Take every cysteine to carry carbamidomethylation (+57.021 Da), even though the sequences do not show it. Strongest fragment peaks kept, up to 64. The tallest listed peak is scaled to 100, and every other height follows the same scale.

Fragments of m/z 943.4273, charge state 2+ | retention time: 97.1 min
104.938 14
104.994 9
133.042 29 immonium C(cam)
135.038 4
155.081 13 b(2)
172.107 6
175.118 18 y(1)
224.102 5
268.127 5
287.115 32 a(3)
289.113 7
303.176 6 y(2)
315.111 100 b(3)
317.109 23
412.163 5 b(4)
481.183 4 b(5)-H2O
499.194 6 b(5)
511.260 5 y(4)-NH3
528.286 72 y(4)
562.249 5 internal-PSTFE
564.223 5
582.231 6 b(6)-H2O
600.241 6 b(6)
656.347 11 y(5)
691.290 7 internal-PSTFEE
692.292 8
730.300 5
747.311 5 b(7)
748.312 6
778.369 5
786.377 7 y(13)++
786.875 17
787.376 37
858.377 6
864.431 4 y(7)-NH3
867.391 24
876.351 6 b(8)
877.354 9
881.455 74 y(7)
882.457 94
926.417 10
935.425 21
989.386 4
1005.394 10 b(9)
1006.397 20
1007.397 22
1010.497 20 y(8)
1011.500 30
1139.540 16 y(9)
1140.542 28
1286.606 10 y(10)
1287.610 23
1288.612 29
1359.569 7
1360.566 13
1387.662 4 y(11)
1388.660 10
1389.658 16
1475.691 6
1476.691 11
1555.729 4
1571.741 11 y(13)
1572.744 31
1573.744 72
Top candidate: PGCPSTFEEPQQPQQR (almost certain, 99%)
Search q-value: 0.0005
Neutral mass: 1884.840 Da
Order taken from the database: P1-G2, P10-Q11, P13-Q14

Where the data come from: Experimental condition: material: tempeh; extract: SDS lysate, S-Trap tryptic peptides. Proteins were digested with trypsin. The mass spectrometer used was Orbitrap Exploris 480, with HCD as the fragmentation method.